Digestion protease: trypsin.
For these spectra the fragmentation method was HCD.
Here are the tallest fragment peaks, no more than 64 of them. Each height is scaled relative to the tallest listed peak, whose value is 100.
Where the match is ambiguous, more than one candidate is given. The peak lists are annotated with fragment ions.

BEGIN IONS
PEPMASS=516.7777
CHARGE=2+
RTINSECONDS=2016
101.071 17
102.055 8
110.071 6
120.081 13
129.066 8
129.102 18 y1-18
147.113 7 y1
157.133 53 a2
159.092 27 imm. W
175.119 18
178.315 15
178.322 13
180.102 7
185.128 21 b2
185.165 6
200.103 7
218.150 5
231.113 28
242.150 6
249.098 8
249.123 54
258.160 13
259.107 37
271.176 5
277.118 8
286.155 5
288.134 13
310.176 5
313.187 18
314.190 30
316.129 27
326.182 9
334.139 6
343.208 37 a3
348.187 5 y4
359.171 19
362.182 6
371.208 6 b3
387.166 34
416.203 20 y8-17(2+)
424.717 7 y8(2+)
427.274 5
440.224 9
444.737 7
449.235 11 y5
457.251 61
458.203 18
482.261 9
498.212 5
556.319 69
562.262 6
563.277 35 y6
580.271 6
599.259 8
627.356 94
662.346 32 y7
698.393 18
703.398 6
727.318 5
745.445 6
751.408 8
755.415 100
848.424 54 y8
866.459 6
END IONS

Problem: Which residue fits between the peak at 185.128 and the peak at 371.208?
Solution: The observed gap, 186.080, agrees with the residue mass of tryptophan (W), 186.079.

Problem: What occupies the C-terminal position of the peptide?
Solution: Residue: lysine (K).

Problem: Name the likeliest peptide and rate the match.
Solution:
* AIWVNTSGGK: confident
Likely interfering peptide: EFGAAVNPAR, 2+, precursor 516.27. Ions: y1 175.119, b2 277.118, b3 334.139, y4 457.251, y5 556.319, y6 627.356, y7 698.393, y8 755.415